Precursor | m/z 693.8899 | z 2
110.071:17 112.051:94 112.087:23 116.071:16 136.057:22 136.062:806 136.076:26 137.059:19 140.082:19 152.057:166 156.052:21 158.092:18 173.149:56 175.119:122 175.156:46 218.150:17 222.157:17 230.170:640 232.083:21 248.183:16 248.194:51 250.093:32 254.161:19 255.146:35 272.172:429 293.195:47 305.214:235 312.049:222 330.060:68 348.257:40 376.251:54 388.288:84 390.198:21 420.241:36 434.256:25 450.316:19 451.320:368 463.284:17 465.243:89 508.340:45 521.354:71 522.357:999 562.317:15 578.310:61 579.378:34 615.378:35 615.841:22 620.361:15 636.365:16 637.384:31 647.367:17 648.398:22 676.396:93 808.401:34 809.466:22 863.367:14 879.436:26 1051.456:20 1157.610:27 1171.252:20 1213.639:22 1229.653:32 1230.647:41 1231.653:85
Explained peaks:
y1: 451.320
y2: 508.340
y3: 579.378
y5: 809.466
b1: 376.251
b2: 463.284
b3: 578.310
b5: 808.401
b6: 879.436
a1: 348.257
tag ion: 305.214
Top candidate: (+304.21)-ASDTEAGK(+304.21), fairly high
Molecular formula: C46[13C]14H101N11[15N]4O21
Monoisotopic mass: 1385.7648 Da
Precursor error: +0.4 ppm
Explained intensity: 16%
Precursor neutral mass: 1385.765 Da

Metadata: The origin of the sample is Homo sapiens. Cleaved with trypsin. Fragmentation was carried out by HCD, with Orbitrap Exploris 480 as the instrument.